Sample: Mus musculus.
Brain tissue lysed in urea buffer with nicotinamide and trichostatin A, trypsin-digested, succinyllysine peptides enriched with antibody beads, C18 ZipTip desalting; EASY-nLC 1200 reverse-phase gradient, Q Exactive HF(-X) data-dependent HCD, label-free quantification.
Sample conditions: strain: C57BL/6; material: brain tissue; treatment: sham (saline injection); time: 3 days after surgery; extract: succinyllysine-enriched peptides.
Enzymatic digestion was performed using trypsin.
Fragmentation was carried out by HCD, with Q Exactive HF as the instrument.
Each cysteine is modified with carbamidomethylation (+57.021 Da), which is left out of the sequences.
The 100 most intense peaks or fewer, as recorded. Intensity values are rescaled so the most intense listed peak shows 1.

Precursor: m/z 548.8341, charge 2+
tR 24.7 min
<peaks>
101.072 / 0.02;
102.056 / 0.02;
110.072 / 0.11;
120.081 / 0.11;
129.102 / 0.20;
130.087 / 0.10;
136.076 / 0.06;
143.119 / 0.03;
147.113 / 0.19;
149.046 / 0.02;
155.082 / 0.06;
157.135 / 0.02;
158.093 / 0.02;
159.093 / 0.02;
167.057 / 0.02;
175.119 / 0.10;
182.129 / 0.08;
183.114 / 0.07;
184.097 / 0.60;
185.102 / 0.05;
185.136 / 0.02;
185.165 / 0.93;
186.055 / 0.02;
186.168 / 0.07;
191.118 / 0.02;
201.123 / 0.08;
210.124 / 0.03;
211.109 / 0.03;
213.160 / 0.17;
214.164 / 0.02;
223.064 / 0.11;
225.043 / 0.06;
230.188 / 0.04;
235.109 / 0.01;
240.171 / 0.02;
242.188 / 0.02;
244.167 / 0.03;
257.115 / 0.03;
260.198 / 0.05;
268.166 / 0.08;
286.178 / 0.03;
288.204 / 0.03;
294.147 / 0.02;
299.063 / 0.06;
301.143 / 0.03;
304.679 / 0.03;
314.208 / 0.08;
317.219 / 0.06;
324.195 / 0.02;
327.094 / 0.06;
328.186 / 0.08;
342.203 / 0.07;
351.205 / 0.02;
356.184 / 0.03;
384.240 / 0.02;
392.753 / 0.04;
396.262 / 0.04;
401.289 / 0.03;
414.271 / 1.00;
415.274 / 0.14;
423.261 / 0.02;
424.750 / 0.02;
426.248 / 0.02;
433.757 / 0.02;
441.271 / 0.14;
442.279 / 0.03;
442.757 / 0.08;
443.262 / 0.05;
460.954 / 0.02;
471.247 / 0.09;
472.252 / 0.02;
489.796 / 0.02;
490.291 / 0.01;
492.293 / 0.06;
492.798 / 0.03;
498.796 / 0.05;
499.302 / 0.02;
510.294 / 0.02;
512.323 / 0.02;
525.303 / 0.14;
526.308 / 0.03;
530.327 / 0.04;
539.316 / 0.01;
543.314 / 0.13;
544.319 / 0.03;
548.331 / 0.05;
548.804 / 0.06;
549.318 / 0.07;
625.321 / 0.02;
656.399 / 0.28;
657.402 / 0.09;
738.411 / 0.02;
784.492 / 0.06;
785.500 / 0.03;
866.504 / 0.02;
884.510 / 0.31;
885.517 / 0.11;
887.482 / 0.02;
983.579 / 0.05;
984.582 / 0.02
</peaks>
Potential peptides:
1. LVK[Succinyl]LEPGLK | confident, 99%
Chemical formula: C51H89N11O15 | Precursor mass error: -0.3 ppm | Taxon: Mus musculus | Measured neutral mass: 1095.654 Da | Order taken from the database: none
Annotation: y1 147.113 | y2 260.198 | y3 317.219 | y4 414.271 | y5 543.314 | y6 656.399 | y7 884.510 | y7^2+ 442.757 | y8 983.579 | y8^2+ 492.293 | b2 213.160 | b3 441.271 | b5^2+ 342.203 | y1-18 129.102 | y1-17 130.087 | y2-18 242.188 | y4-18 396.262 | y5-18 525.303 | y7-18 866.504 | y7-18^2+ 433.757 | b3-18 423.261 | a2 185.165 | PG internal 155.082 | PGL internal 268.166 | VK[Succinyl] internal 328.186 | K[Succinyl]LE internal 471.247 | immonium E 102.056 | a2 iso1 186.168 | b2 iso1 214.164 | y4 iso1 415.274 | y7^2+ iso1 443.262 | K[Succinyl]LE internal iso1 472.252 | y8^2+ iso1 492.798 | y5-18 iso1 526.308 | y5 iso1 544.319 | y6 iso1 657.402 | y7 iso1 885.517 | y8 iso1 984.582